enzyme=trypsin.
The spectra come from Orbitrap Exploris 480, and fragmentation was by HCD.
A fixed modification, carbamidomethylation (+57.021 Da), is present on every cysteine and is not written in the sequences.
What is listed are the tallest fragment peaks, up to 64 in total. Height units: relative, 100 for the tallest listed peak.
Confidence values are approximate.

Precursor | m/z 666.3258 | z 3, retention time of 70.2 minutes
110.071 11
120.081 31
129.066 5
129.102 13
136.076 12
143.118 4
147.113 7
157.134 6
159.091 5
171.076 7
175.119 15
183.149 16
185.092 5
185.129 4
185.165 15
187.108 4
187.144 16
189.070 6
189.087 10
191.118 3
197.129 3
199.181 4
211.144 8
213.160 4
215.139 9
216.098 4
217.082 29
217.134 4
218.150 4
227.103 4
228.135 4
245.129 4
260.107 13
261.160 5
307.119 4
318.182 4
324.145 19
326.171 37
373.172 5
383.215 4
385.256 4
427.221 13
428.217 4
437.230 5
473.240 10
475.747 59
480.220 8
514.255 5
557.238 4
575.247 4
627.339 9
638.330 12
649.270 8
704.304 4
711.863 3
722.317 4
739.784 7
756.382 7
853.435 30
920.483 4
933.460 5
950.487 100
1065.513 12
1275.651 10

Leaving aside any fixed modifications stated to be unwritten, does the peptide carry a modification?
No, nothing to report.

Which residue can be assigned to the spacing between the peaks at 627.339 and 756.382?
Taking the difference yields 129.043, in agreement with glutamate (E), residue mass 129.043.

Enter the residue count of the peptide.
18 residues.

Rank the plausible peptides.
TDVGMAFPLDPPELMAHR
Confidence: 99%

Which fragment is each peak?
175.12 -> y1+; 383.22 -> y3+; 514.26 -> y4+; 627.34 -> y5+; 756.38 -> y6+; 853.44 -> y7+; 427.22 -> y7++; 950.49 -> y8+; 475.75 -> y8++; 1065.51 -> y9+; 1275.65 -> y11+; 638.33 -> y11++; 711.86 -> y12++; 217.08 -> b2+; 373.17 -> b4+; 575.25 -> b6+; 722.32 -> b7+; 933.46 -> y8-NH3+; 557.24 -> b6-H2O+; 704.30 -> b7-H2O+; 189.09 -> a2+; 183.15 -> internal PL-CO; 189.07 -> internal GM; 211.14 -> internal PL; 217.13 -> internal FP-CO; 227.10 -> internal PE; 245.13 -> internal FP; 260.11 -> internal GMA; 326.17 -> internal PLD; 473.24 -> internal FPLD; 110.07 -> imm H; 120.08 -> imm F

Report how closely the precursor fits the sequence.
The m/z should be 666.3255 in theory, so the error is +0.5 ppm.

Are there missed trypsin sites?
Zero missed sites.